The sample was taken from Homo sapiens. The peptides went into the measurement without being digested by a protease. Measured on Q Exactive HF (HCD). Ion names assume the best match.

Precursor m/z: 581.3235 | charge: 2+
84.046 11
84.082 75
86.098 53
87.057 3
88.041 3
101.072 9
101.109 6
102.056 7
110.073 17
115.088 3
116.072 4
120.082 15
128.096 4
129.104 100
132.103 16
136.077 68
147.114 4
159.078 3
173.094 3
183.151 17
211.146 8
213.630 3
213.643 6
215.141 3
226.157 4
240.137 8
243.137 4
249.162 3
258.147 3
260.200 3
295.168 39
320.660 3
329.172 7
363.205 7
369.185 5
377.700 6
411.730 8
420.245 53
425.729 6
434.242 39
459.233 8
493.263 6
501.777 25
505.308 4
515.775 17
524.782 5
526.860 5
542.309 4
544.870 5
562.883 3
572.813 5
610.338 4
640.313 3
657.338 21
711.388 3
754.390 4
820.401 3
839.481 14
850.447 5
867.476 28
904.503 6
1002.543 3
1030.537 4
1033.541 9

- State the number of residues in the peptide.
  The peptide is 9 residues long.

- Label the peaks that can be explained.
  84.046 imm E-H2O | 84.082 imm K-NH3 | 86.098 imm L/I | 88.041 imm D | 101.072 imm Q | 101.109 a1 | 102.056 imm E | 132.103 y1 | 136.077 imm Y | 183.151 PI-CO internal | 211.146 PI internal | 240.137 b2-H2O | 258.147 b2 | 295.168 y2 | 320.660 b5-NH3++ | 329.172 b5++ | 377.700 b6++ | 425.729 b7-NH3++ | 434.242 b7++ | 505.308 y4 | 515.775 b8++ | 542.309 b4 | 572.813 precursor-NH3++ | 640.313 b5-NH3 | 657.338 b5 | 754.390 b6 | 839.481 a7 | 850.447 b7-NH3 | 867.476 b7 | 904.503 y7 | 1002.543 a8 | 1030.537 b8 | 1033.541 y8

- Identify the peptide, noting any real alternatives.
  - KEQRDPIYL 0.99

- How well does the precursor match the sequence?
  The calculated m/z comes out at 581.3168, for an error of +11.6 ppm.

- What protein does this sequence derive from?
  Disks large homolog 5 (DLG5, Q8TDM6), residues 1849 to 1857.

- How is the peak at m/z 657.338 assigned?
  Peak at m/z 657.338, assigned b5: the first 5 residues (KEQRD), charge 1+.

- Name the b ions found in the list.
  b2, b4, b5, b6, b7 and b8.